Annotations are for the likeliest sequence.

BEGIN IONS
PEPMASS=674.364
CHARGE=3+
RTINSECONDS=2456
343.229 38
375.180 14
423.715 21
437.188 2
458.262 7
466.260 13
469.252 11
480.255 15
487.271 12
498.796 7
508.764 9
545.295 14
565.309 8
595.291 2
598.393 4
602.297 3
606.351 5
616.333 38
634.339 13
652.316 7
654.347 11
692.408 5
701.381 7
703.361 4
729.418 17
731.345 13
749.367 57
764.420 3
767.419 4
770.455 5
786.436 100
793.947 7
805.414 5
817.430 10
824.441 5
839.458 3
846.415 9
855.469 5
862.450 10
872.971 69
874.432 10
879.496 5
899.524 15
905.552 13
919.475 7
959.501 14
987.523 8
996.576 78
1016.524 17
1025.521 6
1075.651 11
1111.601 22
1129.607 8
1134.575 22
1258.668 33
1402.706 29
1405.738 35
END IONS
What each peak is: 343.229 is y3, 458.262 is y4, 545.295 is y5, 616.333 is y6, 729.418 is y7, 786.436 is y8, 899.524 is y9, 996.576 is y10, 498.796 is y10++, 1111.601 is y11, 1258.668 is y12, 767.419 is y14++, 824.441 is y16++, 872.971 is y17++, 1025.521 is b9, 1405.738 is b13, 487.271 is int. PGGKF, 634.339 is int. PGGKFF
Best candidate: LYPGGKFFDPLGLASDPVK
Reliability: very strong, 99%
Could also be: -
Elemental formula: C97H145N21O26; Share of listed intensity explained: 56%; Bonds covered: 13 of 18; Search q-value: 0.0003; Protein's organism: Arabidopsis thaliana; Order not fixed by the main ion series: L1-Y2, K6-F7, P17-K19

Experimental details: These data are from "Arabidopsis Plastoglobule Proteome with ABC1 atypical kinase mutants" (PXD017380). Source species: Arabidopsis thaliana. Recorded for this sample: strain: Col-0; time: 2.5 weeks growth; medium: soil, 16 hour photoperiod. The protease here was trypsin. Data were collected on Q Exactive.